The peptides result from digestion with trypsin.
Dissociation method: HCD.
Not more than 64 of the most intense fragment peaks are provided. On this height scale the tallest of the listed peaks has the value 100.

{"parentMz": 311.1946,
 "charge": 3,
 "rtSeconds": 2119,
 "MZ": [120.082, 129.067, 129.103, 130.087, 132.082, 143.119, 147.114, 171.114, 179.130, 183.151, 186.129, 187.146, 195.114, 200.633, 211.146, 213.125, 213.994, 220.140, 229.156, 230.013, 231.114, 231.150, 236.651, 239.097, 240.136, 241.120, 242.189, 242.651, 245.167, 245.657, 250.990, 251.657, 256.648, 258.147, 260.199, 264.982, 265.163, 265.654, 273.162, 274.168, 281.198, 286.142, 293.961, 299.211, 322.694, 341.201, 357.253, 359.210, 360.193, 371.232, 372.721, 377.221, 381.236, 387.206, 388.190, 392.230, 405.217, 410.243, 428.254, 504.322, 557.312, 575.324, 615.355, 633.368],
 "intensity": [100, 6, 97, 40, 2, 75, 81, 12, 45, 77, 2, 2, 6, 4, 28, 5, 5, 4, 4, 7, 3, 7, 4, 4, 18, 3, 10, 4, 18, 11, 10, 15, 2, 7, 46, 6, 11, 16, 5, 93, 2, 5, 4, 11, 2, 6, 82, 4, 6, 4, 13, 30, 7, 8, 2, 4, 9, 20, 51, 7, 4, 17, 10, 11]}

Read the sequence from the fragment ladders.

Neutral precursor mass: 930.562 Da, from m/z 311.1946 at charge 3+.

y series read C-terminus first; origin at water plus a proton (19.018):
y1 147.114: +128.096 = K
y2 260.199: +113.085 = L/I
y3 357.253: +97.054 = P
y4 504.322: +147.069 = F
y5 633.368: +129.046 = E
Last y ion to whole peptide (MH+): 298.20 = a stretch that the mass alone does not identify

b series (read from the N-terminus; start 1.007, a proton):
b2 171.114: +170.107 = possibly A + V, or G + L/I
b3 299.211: +128.097 = K
b4 428.254: +129.043 = E
b5 575.324: +147.070 = F
From the last b ion up to MH+ less water: 338.23 = a stretch that the mass alone does not identify

Combined: {170.107}KEFPLK. These steps give only the mass of each gap. Each L may be isoleucine.

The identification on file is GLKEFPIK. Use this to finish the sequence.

The gap of 170.107 is GL, calculated 170.106.
Its calculated mass is 930.554 Da, and the precursor gives 930.562.

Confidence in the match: very strong
What each peak is: imm. F (120.082); y1-H2O (129.103); y3 (357.253); y1 (147.114); internal PI-CO (183.151); a2 (143.119); b4 (428.254); y2 (260.199); y3^2 (179.130); y1-NH3 (130.087); internal PI (211.146); b4-H2O (410.243); internal KE-H2O (240.136); b5 (575.324); y6-NH3^2 (372.721); b2 (171.114); y5 (633.368); b3 (299.211); y2-H2O (242.189); y5-H2O (615.355); internal KEF (405.217); internal KEF-H2O (387.206); internal KE (258.147); y6^2 (381.236); y4 (504.322); b5-H2O (557.312); internal LKE (371.232); b3-H2O (281.198)